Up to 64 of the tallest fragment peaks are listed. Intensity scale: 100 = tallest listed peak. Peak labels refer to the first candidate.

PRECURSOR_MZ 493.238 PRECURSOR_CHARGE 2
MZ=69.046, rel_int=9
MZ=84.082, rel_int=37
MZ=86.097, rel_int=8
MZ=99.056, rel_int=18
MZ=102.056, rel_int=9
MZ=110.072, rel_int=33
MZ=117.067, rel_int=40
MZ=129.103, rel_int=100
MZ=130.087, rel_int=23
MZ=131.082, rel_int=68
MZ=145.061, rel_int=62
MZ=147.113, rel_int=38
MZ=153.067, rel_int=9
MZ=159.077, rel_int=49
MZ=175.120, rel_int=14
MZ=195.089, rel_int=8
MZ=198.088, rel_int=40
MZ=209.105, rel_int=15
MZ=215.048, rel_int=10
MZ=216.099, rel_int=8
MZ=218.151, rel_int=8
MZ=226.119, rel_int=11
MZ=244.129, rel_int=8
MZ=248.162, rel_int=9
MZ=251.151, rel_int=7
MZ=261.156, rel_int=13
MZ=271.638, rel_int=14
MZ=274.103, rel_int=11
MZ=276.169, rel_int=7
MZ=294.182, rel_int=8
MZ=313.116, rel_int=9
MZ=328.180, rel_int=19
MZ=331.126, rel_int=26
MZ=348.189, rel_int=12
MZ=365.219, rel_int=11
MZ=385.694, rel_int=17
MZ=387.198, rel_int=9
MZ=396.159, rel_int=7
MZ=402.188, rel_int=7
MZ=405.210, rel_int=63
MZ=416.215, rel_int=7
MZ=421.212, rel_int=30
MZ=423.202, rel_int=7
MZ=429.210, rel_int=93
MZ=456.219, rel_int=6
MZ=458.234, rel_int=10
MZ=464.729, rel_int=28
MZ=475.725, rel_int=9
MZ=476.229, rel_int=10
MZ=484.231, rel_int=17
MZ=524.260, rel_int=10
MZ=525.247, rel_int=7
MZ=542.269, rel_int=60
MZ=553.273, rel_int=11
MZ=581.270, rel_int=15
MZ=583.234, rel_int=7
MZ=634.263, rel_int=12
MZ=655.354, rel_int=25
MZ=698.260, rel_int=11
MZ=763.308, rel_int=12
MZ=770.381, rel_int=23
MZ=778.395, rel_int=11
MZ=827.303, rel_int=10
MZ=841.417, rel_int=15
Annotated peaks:
ion	m/z
immonium K-NH3	84.08
immonium L/I	86.10
immonium H	110.07
a2	117.07
y1-H2O	129.10
y1-NH3	130.09
internal SA-CO	131.08
b2	145.06
y1	147.11
internal SA	159.08
internal HG	195.09
b3-H2O	198.09
b3	216.10
y2-NH3	244.13
internal LH	251.15
y2	261.16
y5++	271.64
internal SAD	274.10
b4-H2O	313.12
y6++	328.18
b4	331.13
y3	348.19
y7++	385.69
y4-H2O	387.20
y4	405.21
y8++	421.21
internal DLHG	423.20
y9-NH3++	456.22
y9++	464.73
precursor-H2O++	484.23
y5-H2O	524.26
y5-NH3	525.25
y5	542.27
a6	553.27
b6	581.27
y6	655.35
y7	770.38
y8	841.42
Match: GSADLHGSNK
How sure: 0.99
Elemental formula: C39H64N14O16
Calculated monoisotopic mass: 984.4625 Da
Matched intensity: 74%
Taxon: Ectocarpus siliculosus
Precursor neutral mass: 984.461 Da
Termini: one end was not made by the enzyme

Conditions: The specimen is from Ectocarpus siliculosus. Sample conditions: strain: Ec32; material: histones from isolated nuclei; extract: acid-extracted histones, SDS-PAGE gel band, protease digest. The peptides result from digestion with trypsin. Acquired on Q Exactive HF-X with HCD.